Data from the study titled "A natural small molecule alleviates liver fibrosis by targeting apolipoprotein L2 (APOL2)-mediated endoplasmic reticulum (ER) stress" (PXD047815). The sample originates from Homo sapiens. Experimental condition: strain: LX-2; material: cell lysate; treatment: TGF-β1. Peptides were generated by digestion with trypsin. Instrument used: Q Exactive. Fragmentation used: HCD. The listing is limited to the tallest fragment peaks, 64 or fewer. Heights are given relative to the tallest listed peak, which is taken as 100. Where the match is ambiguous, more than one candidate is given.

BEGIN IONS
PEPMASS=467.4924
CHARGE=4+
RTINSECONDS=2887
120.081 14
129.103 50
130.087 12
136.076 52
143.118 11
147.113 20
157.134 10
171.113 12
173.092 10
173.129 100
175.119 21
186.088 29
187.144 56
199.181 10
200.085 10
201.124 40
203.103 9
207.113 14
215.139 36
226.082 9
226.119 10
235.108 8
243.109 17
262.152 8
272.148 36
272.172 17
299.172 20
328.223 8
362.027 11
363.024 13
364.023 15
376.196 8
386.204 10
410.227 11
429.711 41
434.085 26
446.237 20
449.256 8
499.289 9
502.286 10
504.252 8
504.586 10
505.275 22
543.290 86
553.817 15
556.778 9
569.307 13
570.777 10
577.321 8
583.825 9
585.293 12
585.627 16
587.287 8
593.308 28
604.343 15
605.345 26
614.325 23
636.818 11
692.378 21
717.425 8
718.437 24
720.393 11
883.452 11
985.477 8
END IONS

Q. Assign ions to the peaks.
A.
Imm-F: 120.081
a2: 143.118
b2: 171.113
y1: 175.119
y2: 262.152
y5²⁺: 272.148
y7²⁺: 376.196
y4: 446.237
y14³⁺: 504.252
y14³⁺+i: 504.586
y5: 543.290
y17³⁺: 585.293
y17³⁺+i: 585.627
y11²⁺: 587.287
y6: 614.325
y12²⁺: 636.818
y9: 985.477

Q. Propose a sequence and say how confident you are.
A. LGSVTHVTSFSHAPPSSR 0.99